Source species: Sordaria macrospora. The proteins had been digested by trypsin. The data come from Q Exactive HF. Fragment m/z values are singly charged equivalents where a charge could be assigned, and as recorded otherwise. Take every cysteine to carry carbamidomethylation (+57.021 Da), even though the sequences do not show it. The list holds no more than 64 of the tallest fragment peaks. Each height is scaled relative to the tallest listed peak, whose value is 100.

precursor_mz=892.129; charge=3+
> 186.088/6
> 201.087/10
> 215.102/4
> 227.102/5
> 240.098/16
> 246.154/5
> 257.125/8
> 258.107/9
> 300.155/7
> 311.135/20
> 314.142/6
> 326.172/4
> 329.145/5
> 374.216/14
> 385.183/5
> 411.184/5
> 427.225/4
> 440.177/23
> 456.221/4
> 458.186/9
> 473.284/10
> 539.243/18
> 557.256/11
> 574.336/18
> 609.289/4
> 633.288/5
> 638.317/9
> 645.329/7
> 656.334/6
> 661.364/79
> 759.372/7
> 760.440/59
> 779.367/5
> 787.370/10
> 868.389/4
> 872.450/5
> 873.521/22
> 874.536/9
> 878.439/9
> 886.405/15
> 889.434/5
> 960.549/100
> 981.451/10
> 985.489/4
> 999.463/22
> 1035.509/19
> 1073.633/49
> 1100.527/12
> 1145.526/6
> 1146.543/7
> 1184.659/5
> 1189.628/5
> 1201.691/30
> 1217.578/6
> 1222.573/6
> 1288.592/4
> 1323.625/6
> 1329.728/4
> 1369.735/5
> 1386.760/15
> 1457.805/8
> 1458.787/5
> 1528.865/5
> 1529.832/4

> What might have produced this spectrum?
EQAEVVDDLFAAGQQLSLVSTVQAR [confident, 99%]

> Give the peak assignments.
internal GQ: 186.088
internal AE: 201.087
internal VD: 215.102
b2-H2O: 240.098
y2: 246.154
internal QQ: 257.125
b2: 258.107
internal AEV: 300.155
b3-H2O: 311.135
b3: 329.145
y3: 374.216
internal AGQQ: 385.183
b4-H2O: 440.177
b4: 458.186
y4: 473.284
b5-H2O: 539.243
b5: 557.256
y5: 574.336
b6-H2O: 638.317
b6: 656.334
y6: 661.364
y7: 760.440
y8: 873.521
y9: 960.549
b9-H2O: 981.451
b9: 999.463
y10: 1073.633
b10: 1146.543
y11-NH3: 1184.659
y11: 1201.691
b11: 1217.578
b12: 1288.592
y12: 1329.728
y13-NH3: 1369.735
y13: 1386.760
y14: 1457.805
y15: 1528.865

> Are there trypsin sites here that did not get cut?
No missed cleavages.

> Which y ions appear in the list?
y2, y3, y4, y5, y6, y7, y8, y9, y10, y11, y12, y13, y14 and y15.